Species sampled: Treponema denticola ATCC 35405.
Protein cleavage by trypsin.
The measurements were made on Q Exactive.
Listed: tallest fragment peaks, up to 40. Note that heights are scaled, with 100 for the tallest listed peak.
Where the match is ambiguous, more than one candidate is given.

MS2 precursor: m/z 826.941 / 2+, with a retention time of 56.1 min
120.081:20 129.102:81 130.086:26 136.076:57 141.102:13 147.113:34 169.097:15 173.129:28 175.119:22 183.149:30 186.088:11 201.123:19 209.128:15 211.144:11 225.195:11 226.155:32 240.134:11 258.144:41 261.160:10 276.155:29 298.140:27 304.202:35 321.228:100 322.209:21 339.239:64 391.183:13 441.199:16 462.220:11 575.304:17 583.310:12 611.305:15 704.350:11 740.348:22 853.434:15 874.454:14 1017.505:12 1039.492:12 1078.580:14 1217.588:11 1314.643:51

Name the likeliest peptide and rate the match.
KPIPAEE[+14.0157]GLELADEK, probability 85%; KPIPAE[+14.0157]EGLELADEK, probability 5%

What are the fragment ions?
129.102,y1-H2O
130.086,y1-NH3
141.102,internal PA-CO
147.113,y1
169.097,internal PA
183.149,internal PI-CO
209.128,b2-NH3
211.144,internal PI
226.155,b2
258.144,y2-H2O
276.155,y2
298.140,internal PAE
321.228,b3-H2O
322.209,b3-NH3
339.239,b3
391.183,y3
441.199,internal PAEE[+14.0157]
462.220,y4
575.304,y5
611.305,internal PAEE[+14.0157]GL
704.350,y6
874.454,y8
1017.505,y9
1078.580,b10
1217.588,y11
1314.643,y12

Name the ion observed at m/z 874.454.
The ion y8 accounts for m/z 874.454: the last 8 residues (GLELADEK), charge 1+.

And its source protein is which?
Flagellar filament outer layer protein FlaA, putative (TDE_1409, Q73MU8), residues 85 to 99.